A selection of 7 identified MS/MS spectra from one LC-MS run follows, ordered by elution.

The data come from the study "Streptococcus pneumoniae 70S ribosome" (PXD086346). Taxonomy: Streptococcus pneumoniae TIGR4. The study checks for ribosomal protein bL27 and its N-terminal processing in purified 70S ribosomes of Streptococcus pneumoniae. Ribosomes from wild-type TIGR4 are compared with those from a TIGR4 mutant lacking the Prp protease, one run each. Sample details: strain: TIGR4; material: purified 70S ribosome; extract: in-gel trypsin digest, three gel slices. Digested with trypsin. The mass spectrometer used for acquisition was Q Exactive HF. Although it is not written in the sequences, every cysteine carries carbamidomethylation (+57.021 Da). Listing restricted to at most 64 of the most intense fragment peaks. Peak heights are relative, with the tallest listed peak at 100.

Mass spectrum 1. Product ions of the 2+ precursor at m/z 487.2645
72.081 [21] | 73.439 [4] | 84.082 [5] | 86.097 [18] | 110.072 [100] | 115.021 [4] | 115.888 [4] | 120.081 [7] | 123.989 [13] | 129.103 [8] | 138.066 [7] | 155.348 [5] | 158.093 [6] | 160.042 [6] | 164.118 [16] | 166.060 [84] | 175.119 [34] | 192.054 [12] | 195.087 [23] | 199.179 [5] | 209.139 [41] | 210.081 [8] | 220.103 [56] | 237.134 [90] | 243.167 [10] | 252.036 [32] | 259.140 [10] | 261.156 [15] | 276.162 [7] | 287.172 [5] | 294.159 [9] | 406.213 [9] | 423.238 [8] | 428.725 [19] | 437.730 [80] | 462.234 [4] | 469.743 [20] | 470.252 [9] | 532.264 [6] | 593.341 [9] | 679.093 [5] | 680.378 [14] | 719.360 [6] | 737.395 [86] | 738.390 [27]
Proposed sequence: VHGSGLFTR
Estimated probability: 99%
Also possible: n/a
Calculated mass: 972.5141 Da
Bond coverage: 6 of 8
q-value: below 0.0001
Protein: Polyribonucleotide nucleotidyltransferase (pnp, Q97S28)
Residues whose order the peaks leave open: G5-L6, F7-T8
Explained peaks:
* 110.072 = imm. H
* 237.134 = b2
* 737.395 = y7
* 437.730 = y8++
* 209.139 = a2
* 175.119 = y1
* 195.087 = int(HG)
* 72.081 = imm. V
* 428.725 = y8-H2O++
* 86.097 = imm. L/I
* 680.378 = y6
* 259.140 = y2-NH3
* 406.213 = y3-NH3
* 294.159 = b3
* 593.341 = y5
* 423.238 = y3
* 120.081 = imm. F
* 158.093 = y1-NH3

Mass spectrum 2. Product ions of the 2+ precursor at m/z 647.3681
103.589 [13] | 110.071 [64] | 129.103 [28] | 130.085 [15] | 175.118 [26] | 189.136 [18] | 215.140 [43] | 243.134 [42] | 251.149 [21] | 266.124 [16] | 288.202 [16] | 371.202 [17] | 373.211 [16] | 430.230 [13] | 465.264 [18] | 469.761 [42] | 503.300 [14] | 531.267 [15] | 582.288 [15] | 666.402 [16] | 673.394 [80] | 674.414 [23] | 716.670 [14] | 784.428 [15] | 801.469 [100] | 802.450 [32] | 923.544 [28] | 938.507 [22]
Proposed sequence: IELHQGLTQVR
Estimated probability: 99%
Also possible: n/a
Calculated mass: 1292.7201 Da
Bond coverage: 6 of 10
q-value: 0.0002
Protein: Competence-induced protein Ccs50 (ccs50, A0A0H2URR5)
Residues whose order the peaks leave open: I1-E2, G6-L7, T8-V10
Explained peaks:
* 801.469 = y7
* 673.394 = y6
* 110.071 = imm. H
* 215.140 = a2
* 243.134 = b2
* 469.761 = y8++
* 175.118 = y1
* 938.507 = y8
* 251.149 = int(LH)
* 266.124 = int(HQ)
* 784.428 = y7-NH3
* 503.300 = y4

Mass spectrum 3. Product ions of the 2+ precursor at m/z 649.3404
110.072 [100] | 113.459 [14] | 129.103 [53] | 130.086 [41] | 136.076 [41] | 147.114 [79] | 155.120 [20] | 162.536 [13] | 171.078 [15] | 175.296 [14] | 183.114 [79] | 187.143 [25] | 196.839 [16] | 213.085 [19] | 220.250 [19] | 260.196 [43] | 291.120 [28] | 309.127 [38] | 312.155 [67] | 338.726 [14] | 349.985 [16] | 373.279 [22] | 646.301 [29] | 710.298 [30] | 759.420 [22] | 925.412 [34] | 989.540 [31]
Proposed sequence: NGHTEATVDLLK
Estimated probability: 90%
Also possible: n/a
Calculated mass: 1296.6674 Da
Bond coverage: 4 of 11
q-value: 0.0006
Protein: Riboflavin biosynthesis protein RibBA (ribAB, A0A0H2UN41)
Residues whose order the peaks leave open: N1-H3, T4-D9
Explained peaks:
* 110.072 = imm. H
* 147.114 = y1
* 129.103 = y1-H2O
* 260.196 = y2
* 130.086 = y1-NH3
* 309.127 = b3
* 925.412 = b9
* 989.540 = y9
* 291.120 = b3-H2O
* 373.279 = y3

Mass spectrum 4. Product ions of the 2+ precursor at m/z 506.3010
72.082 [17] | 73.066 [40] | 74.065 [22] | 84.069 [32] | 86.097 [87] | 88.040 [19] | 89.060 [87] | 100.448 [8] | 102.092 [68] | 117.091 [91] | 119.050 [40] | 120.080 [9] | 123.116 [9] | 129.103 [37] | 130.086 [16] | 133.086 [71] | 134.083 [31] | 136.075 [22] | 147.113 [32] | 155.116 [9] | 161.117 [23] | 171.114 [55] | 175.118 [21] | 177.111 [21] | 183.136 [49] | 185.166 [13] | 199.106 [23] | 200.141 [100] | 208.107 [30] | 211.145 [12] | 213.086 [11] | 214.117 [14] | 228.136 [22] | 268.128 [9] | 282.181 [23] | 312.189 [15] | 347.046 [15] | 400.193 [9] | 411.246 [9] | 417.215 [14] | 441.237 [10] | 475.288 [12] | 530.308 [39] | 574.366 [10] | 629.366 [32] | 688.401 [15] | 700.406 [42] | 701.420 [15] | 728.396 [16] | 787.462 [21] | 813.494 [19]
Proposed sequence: TPLAVLQNR
Estimated probability: 99%
Also possible: n/a
Calculated mass: 1010.5873 Da
Bond coverage: 6 of 8
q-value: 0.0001
Protein: Sensor protein CiaH (ciaH, P0A4I5)
Residues whose order the peaks leave open: T1-P2, Q7-N8
Explained peaks:
* 86.097 = imm. L/I
* 171.114 = a2
* 700.406 = y6
* 530.308 = y4
* 629.366 = y5
* 199.106 = b2
* 282.181 = int(PLA)
* 175.118 = y1
* 813.494 = y7
* 72.082 = imm. V
* 312.189 = b3
* 417.215 = y3
* 400.193 = y3-NH3

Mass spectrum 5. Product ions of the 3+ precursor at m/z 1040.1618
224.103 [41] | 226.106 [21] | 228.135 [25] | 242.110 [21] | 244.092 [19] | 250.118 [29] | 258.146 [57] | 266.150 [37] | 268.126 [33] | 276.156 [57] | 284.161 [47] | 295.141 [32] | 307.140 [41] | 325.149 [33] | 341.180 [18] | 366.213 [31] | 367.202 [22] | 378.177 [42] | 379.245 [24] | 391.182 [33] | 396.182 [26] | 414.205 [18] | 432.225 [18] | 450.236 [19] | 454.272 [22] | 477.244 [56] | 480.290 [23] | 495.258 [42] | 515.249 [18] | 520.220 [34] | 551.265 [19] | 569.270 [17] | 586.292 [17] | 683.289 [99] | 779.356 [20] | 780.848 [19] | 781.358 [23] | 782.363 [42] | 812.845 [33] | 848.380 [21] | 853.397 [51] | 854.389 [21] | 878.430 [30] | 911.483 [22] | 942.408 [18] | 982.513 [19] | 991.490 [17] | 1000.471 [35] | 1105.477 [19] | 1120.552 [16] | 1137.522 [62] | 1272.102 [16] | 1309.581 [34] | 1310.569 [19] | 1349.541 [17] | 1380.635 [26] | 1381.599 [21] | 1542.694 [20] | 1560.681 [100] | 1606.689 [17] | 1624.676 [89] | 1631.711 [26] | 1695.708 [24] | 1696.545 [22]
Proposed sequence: VAGPSTPVSITGLNEAPM[Oxidation]AGDHFAVYEDEK
Estimated probability: 90%
Also possible: n/a
Calculated mass: 3117.4601 Da
Bond coverage: 13 of 29
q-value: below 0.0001
Protein: Translation initiation factor IF-2 (infB, Q97S57)
Residues whose order the peaks leave open: V1-G3, P4-I10, T11-E15, P17-A19, G20-D21, E29-K30
Explained peaks:
* 683.289 = y5
* 1624.676 = y14
* 1137.522 = y9
* 276.156 = y2
* 258.146 = y2-H2O
* 853.397 = y7
* 284.161 = int(PVS)
* 782.363 = y6
* 495.258 = b6-H2O
* 266.150 = int(PVS-H2O)
* 1000.471 = y8
* 520.220 = y4
* 1309.581 = y11
* 391.182 = y3
* 812.845 = y14++
* 228.135 = b3
* 1695.708 = y15
* 848.380 = y15++
* 780.848 = y14-CH4SO++
* 244.092 = int(AGD)
* 1105.477 = y20++
* 1606.689 = y14-H2O
* 569.270 = y9++

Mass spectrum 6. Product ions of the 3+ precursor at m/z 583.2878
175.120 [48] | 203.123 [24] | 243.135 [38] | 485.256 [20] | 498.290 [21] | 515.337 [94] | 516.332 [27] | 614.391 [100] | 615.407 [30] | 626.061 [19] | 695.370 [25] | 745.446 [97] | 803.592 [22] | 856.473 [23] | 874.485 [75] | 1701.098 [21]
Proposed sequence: GSECAQGAIEMVNLIR
Estimated probability: 90%
Also possible: n/a
Calculated mass: 1746.8393 Da
Bond coverage: 5 of 15
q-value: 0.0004
Protein: 6,7-dimethyl-8-ribityllumazine synthase (ribH, P66040)
Residues whose order the peaks leave open: G1-I9, N13-I15
Explained peaks:
* 614.391 = y5
* 745.446 = y6
* 515.337 = y4
* 874.485 = y7
* 175.120 = y1
* 243.135 = int(IE)
* 856.473 = y7-H2O

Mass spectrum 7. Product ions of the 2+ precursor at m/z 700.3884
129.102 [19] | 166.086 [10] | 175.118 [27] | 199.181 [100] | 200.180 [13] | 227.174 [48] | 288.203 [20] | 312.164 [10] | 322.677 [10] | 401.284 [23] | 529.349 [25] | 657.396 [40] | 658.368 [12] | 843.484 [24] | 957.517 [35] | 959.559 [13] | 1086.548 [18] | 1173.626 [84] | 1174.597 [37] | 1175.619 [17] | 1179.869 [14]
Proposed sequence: ILSENWQQLLR
Estimated probability: 99%
Also possible: n/a
Calculated mass: 1398.7619 Da
Bond coverage: 9 of 10
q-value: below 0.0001
Protein: Amino acid ABC transporter, amino acid-binding protein/permease protein (SP_0453, A0A0H2UNP9)
Residues whose order the peaks leave open: none
Explained peaks:
* 199.181 = a2
* 227.174 = b2
* 657.396 = y5
* 957.517 = y7
* 175.118 = y1
* 529.349 = y4
* 843.484 = y6
* 401.284 = y3
* 288.203 = y2
* 1086.548 = y8